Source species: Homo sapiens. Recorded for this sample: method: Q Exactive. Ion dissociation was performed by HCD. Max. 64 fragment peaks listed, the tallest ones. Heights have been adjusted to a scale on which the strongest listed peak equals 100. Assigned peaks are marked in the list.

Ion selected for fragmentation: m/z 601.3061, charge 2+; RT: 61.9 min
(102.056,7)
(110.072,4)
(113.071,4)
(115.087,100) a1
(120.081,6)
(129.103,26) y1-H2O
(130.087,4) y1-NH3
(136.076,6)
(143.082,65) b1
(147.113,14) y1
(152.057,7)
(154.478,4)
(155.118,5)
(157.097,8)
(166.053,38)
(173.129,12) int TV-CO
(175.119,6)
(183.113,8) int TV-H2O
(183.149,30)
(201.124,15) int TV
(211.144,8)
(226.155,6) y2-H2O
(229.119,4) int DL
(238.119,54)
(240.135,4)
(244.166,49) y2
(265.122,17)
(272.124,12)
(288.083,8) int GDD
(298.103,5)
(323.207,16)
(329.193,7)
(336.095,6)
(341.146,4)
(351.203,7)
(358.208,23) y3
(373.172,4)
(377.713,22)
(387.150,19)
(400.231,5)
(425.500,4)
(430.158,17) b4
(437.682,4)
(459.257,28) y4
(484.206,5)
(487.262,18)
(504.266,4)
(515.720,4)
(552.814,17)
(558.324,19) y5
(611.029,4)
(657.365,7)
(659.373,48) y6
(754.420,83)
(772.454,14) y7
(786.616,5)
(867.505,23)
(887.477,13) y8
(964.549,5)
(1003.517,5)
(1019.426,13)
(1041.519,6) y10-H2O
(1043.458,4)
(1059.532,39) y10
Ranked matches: {"[Carbamyl]-VGDDLTVTNPK": "99%"}
Mass error: -0.8 ppm
Intensity explained: 50%
Backbone bonds with an ion: 9 of 10
Neutral mass: 1200.598 Da
Stretches of unproven order: G2-D3